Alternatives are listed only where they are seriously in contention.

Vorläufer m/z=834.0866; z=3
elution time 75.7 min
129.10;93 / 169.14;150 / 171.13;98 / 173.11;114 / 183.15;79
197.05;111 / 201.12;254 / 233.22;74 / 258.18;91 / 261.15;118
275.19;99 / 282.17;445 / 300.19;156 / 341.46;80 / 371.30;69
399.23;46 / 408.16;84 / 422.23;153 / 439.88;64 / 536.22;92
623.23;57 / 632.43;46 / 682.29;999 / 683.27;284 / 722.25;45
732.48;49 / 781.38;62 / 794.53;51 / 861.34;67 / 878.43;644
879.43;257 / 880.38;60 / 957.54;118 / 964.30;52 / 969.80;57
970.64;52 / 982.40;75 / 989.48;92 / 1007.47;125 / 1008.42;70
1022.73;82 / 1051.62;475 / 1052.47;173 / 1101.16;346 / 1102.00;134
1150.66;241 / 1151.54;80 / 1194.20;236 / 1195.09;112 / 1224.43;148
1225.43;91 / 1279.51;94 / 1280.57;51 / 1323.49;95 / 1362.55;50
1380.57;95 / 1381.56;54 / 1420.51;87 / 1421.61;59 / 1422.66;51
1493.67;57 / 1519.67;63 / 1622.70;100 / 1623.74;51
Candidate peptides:
* ISVVGMYRN(deam)EETLEPVPYFQK (high)
Modifications: deamidation on N9
Monoisotopic mass: 2499.2356 Da
Precursor mass error: +1.0 ppm
Bond coverage: 14 of 20
Neutral mass: 2499.238 Da
Residues whose order the peaks leave open: Y7-E11, P17-Y18, Q20-K21
Fragment assignments:
129.10;93 <y1-H2O> / 169.14;150 <n/a> / 171.13;98 <n/a> / 173.11;114 <a2> / 183.15;79 <b2-H2O>
197.05;111 <n/a> / 201.12;254 <b2> / 233.22;74 <n/a> / 258.18;91 <y2-NH3> / 261.15;118 <n/a>
275.19;99 <y2> / 282.17;445 <b3-H2O> / 300.19;156 <b3> / 341.46;80 <n/a> / 371.30;69 <a4>
399.23;46 <b4> / 408.16;84 <n/a> / 422.23;153 <y3> / 439.88;64 <y7++> / 536.22;92 <n/a>
623.23;57 <n/a> / 632.43;46 <n/a> / 682.29;999 <y5> / 683.27;284 <y5 M+1> / 722.25;45 <n/a>
732.48;49 <n/a> / 781.38;62 <y6> / 794.53;51 <n/a> / 861.34;67 <n/a> / 878.43;644 <y7>
879.43;257 <y7 M+1> / 880.38;60 <n/a> / 957.54;118 <y15++> / 964.30;52 <n/a> / 969.80;57 <n/a>
970.64;52 <n/a> / 982.40;75 <n/a> / 989.48;92 <y8-H2O> / 1007.47;125 <y8> / 1008.42;70 <y8 M+1>
1022.73;82 <y16++> / 1051.62;475 <y17++> / 1052.47;173 <n/a> / 1101.16;346 <y18++> / 1102.00;134 <n/a>
1150.66;241 <y19++ or b10> / 1151.54;80 <n/a> / 1194.20;236 <y20++> / 1195.09;112 <n/a> / 1224.43;148 <n/a>
1225.43;91 <n/a> / 1279.51;94 <b11> / 1280.57;51 <b11 M+1> / 1323.49;95 <n/a> / 1362.55;50 <b12-H2O>
1380.57;95 <b12> / 1381.56;54 <b12 M+1> / 1420.51;87 <n/a> / 1421.61;59 <n/a> / 1422.66;51 <n/a>
1493.67;57 <b13> / 1519.67;63 <n/a> / 1622.70;100 <b14> / 1623.74;51 <b14 M+1>

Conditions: Cleavage enzyme: trypsin. Instrument: Orbitrap Fusion (fragmentation by HCD). Fragment m/z values are accurate only to about 0.5.